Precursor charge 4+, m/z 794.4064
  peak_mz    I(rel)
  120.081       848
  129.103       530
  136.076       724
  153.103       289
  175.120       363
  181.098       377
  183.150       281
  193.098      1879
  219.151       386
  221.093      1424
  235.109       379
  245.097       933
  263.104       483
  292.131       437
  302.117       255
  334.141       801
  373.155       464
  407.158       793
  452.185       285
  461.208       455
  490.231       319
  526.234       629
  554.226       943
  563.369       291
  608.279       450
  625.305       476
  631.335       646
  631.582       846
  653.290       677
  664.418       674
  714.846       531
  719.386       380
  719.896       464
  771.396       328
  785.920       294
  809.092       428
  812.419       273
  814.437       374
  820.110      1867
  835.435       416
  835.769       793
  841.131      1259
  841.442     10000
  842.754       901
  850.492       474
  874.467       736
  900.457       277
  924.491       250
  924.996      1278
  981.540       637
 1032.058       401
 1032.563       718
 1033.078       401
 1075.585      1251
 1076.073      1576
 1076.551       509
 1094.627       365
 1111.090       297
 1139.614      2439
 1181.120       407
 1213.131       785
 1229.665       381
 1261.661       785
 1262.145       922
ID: GYADFVPM(+15.99)GASTIPLRGSEDIMWTIKFR
Reliability: 99%
Mods: oxidation on M8
Elemental formula: C144H220N36O41S2
Calculated monoisotopic mass: 3173.5678 Da
Intensity explained: 66%
Bond coverage: 17 of 27
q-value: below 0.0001
Stretches of unproven order: G1-Y2, T12-I13, P14-D20, I25-F27
Explained peaks:
immonium F 120.081
immonium Y 136.076
y1 175.120
a2 193.098
b2 221.093
internal YA 235.109
internal PM(+15.99) 245.097
internal DF 263.104
b3 292.131
internal PM(+15.99)G 302.117
internal ADF 334.141
internal PM(+15.99)GA 373.155
b4 407.158
a5 526.234
b5 554.226
y4 563.369
a6 625.305
b6 653.290
y5 664.418
y21³⁺ 809.092
y22³⁺ 841.442
y6 850.492
y23³⁺ 874.467
y15²⁺ 924.996
y7 981.540
y17²⁺ 1032.058
y17²⁺+i 1032.563
y18²⁺ 1075.585
y8 1094.627
y19²⁺ 1111.090
y20²⁺ 1139.614
y21²⁺ 1213.131
y22²⁺ 1261.661

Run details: In terms of species, the sample is from Desulfofundulus sp. TPOSR. Sample details: strain: TPOSR (DSM 110707); genome: GCF_011393055.1; material: cells; treatment: lactate (20 mM) as electron donor; time: mid-exponential phase. The proteins were cleaved with trypsin. Acquisition: HCD on Orbitrap Exploris 480.